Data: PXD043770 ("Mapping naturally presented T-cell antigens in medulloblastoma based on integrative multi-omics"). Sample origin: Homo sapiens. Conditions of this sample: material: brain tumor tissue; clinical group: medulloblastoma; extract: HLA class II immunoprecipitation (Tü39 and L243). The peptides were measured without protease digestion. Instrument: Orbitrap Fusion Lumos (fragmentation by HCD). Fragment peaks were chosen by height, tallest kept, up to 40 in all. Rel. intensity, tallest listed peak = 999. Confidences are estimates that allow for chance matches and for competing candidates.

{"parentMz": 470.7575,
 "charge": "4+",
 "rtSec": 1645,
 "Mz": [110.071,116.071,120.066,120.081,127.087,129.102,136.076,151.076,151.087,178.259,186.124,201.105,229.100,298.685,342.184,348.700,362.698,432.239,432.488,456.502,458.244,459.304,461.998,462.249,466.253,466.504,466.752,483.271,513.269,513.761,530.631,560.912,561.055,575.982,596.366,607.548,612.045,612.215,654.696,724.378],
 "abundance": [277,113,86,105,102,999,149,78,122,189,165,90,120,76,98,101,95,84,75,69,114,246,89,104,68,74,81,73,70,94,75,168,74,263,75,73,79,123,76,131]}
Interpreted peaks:
m/z 110.071: immonium H
m/z 575.982: y14³⁺
m/z 459.304: y4
m/z 136.076: immonium Y
m/z 458.244: y8²⁺
m/z 127.087: a2
m/z 362.698: b6²⁺
m/z 513.761: y9-NH3²⁺
m/z 432.239: y14⁴⁺
m/z 466.752: parent-NH3⁴⁺ 13C
m/z 298.685: y5²⁺
m/z 432.488: y14⁴⁺ 13C
m/z 596.366: y5
m/z 466.504: parent-NH3⁴⁺
m/z 483.271: b8²⁺
m/z 513.269: y9-H2O²⁺
m/z 456.502: y15⁴⁺
m/z 466.253: parent-H2O⁴⁺
Best candidate: GPHRLYLQMSTHGKVR
Conf.: 90%
Runners-up: n/a
Modified residues: none
Precursor error: +0.5 ppm
Cleavages seen: 6 of 15
Source protein: Cartilage acidic protein 1 (CRTAC1, Q9NQ79)
Protein's organism: Homo sapiens
Measured neutral mass: 1879.001 Da
Order not fixed by the main ion series: H3-Y6, L7-Q8, M9-T11, G13-R16